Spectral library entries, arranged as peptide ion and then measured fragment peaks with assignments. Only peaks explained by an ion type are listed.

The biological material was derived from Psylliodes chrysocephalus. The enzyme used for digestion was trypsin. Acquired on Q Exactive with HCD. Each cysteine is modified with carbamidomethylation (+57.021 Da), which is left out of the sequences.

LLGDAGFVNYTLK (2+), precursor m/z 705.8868
(120.0811 7) <Imm-F>
(129.1024 9) <y1-H2O+>
(130.0865 5) <y1-NH3+>
(136.0757 20) <Imm-Y>
(143.1181 5) <internal LG-CO>
(147.1129 10) <y1+>
(171.1129 7) <internal LG>
(199.1805 100) <a2+>
(227.1754 50) <b2+>
(244.0932 7) <internal GDA>
(260.1967 4) <y2+>
(284.1966 7) <b3+>
(286.1399 9) <internal LGD>
(357.1750 8) <internal LGDA>
(361.2441 5) <y3+>
(399.2219 4) <b4+>
(638.3510 12) <y5+>
(737.4197 11) <y6+>
(884.4875 7) <y7+>
(941.5094 20) <y8+>
(1012.5461 14) <y9+>
(1127.5682 6) <y10+>
(1184.5933 40) <y11+>
Conf.: confident, 99%

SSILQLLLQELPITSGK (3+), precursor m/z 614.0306
(129.1018 3) <y1-H2O+>
(147.0770 3) <a2+>
(147.1130 4) <y1+>
(175.0708 5) <b2+>
(183.1488 4) <internal LP-CO>
(199.1807 10) <internal IL-CO>
(201.1216 2) <internal SI>
(204.1342 3) <y2+>
(211.1433 4) <internal LP>
(214.1559 3) <internal LQ-CO>
(227.1752 5) <internal IL>
(242.1492 31) <internal LQ>
(258.1088 8) <internal QE>
(270.1448 19) <b3-H2O+>
(288.1548 15) <b3+>
(291.1647 13) <y3+>
(301.6776 26) <y6++>
(312.1910 5) <internal PIT>
(355.2323 19) <internal ILQ>
(371.1909 12) <internal LQE>
(392.2139 29) <y4+>
(401.2372 9) <b4+>
(468.3184 10) <internal ILQL>
(477.7646 9) <y9-H2O++>
(505.2967 4) <y5+>
(511.2830 3) <b5-H2O+>
(512.2745 2) <b5-NH3+>
(529.2960 12) <b5+>
(584.3393 5) <y6-H2O+>
(602.3505 100) <y6+>
(624.3677 5) <b6-H2O+>
(642.3852 21) <b6+>
(715.4324 19) <y7+>
(737.4524 3) <b7-H2O+>
(755.4583 13) <b7+>
(826.4667 3) <y8-H2O+>
(844.4763 29) <y8+>
(868.5526 4) <b8+>
(955.5015 10) <y9-NH3+>
(972.5250 11) <y9+>
(1085.6083 11) <y10+>
Conf.: confident, 99%

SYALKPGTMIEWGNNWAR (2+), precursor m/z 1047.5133
(175.1189 3) <y1+>
(223.1081 5) <a2+>
(242.1861 15) <internal LK>
(251.1024 21) <b2+>
(322.1394 87) <b3+>
(407.2288 7) <a4+>
(435.2243 14) <b4+>
(660.3726 3) <b6+>
(717.3436 2) <y6+>
(766.3565 5) <y13++>
(830.4078 12) <y14++>
(886.9492 3) <y15++>
(903.4140 7) <y7+>
(922.4701 2) <y16++>
(1032.4606 4) <y8+>
(1145.5535 3) <y9+>
(1174.5956 3) <b11-NH3+>
(1276.5778 3) <y10+>
(1434.6422 5) <y12+>
(1513.7115 1) <y13-H2O+>
(1514.6917 3) <y13-NH3+>
(1531.7119 100) <y13+>
(1659.8022 6) <y14+>
Conf.: confident, 99%

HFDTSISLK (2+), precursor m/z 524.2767
(84.0812 27) <Imm-K-NH3>
(86.0969 100) <Imm-L/I>
(88.0398 22) <Imm-D>
(110.0716 81) <Imm-H>
(120.0806 10) <Imm-F>
(129.1023 40) <y1-H2O+>
(130.0864 19) <y1-NH3+>
(147.1127 40) <y1+>
(173.1284 10) <internal SI-CO>
(201.1227 12) <internal SI>
(257.1393 28) <a2+>
(260.1956 11) <y2+>
(285.1349 29) <b2+>
(347.2263 13) <y3+>
(385.6750 4) <b7-H2O++>
(588.2432 8) <b5+>
(648.3914 5) <y6+>
(701.3241 4) <b6+>
(763.4247 23) <y7+>
(770.3394 10) <b7-H2O+>
(788.3514 9) <b7+>
(910.4829 28) <y8+>
Conf.: confident, 99%

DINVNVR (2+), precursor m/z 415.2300
(72.0814 23) <Imm-V>
(86.0970 38) <Imm-L/I>
(87.0557 1) <Imm-N>
(88.0399 7) <a1+>
(158.0920 2) <y1-NH3+>
(175.1184 14) <y1+>
(186.1241 2) <internal NV-CO>
(201.1232 100) <a2+>
(214.1192 2) <internal NV>
(229.1177 15) <b2+>
(257.1605 7) <y2-NH3+>
(274.1874 1) <y2+>
(343.1609 4) <b3+>
(388.2314 12) <y3+>
(487.2986 7) <y4+>
(584.3184 4) <y5-NH3+>
(601.3416 26) <y5+>
Conf.: confident, 99%